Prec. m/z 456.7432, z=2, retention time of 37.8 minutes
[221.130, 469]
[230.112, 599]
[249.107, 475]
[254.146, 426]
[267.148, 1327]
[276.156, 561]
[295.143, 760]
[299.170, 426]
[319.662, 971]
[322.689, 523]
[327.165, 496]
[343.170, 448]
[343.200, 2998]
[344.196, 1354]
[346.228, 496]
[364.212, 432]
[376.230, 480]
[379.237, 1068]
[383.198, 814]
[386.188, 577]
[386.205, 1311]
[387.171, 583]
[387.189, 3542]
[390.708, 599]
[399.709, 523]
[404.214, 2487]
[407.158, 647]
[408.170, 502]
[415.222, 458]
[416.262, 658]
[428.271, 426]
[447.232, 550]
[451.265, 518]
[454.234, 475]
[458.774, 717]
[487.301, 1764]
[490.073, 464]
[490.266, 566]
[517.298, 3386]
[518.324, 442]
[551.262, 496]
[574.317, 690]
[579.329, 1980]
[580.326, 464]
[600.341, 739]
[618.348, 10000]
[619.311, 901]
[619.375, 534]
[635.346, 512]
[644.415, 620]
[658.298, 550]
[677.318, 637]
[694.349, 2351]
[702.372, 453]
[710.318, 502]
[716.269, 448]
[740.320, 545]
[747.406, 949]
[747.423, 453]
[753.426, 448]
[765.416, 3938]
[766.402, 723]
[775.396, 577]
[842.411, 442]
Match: FFTLQEK
Assignment confidence: firm, 99%
PTMs: none; Explained intensity: 49%; Observed mass: 911.472 Da
Peak assignments: 618.348 (y5) | 765.416 (y6) | 387.189 (y3-NH3) | 517.298 (y4) | 343.200 (internal TLQ) | 404.214 (y3) | 267.148 (a2) | 386.205 (y3-H2O) | 747.406 (y6-H2O) | 295.143 (b2) | 600.341 (y5-H2O) | 490.266 (internal FTLQ) | 276.156 (y2)

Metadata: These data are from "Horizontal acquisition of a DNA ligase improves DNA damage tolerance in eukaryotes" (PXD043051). The sample was sourced from Adineta vaga. The sample: material: whole animal soluble protein extract. Digest: trypsin. The measurements were made on timsTOF Pro.